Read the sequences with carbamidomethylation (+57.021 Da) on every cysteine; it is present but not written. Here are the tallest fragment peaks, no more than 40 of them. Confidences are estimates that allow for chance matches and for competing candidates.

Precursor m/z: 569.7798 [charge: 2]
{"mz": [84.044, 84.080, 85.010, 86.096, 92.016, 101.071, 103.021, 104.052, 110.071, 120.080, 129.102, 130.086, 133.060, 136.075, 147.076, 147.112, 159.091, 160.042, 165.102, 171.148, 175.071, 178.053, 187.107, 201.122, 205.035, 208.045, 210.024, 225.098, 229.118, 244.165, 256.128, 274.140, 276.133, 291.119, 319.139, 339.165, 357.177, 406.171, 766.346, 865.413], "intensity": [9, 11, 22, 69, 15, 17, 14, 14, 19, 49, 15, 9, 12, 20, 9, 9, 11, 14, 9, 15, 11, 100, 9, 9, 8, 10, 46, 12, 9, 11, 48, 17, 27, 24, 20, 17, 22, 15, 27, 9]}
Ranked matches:
1) SSVVGGFVSHY	0.99
Modifications: none
Theoretical neutral mass: 1137.5455 Da
Mass error: -0.4 ppm
From protein: Unconventional myosin-VI (Myo6, Q64331)
Measured neutral mass: 1137.545 Da
Fragment matches: 319.14 (y2), 406.17 (y3), 766.35 (y7), 865.41 (y8), 175.07 (b2), 274.14 (b3), 256.13 (b3-H2O), 147.08 (a2), 110.07 (immonium H), 120.08 (immonium F), 136.08 (immonium Y)

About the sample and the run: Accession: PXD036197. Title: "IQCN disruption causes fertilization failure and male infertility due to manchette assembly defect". Sampled organism(s): Mus musculus. Digest: trypsin. The peptides were measured on Q Exactive HF. Peaks come from MaxQuant's processed lists, in which most multiply charged fragments are given as 1+.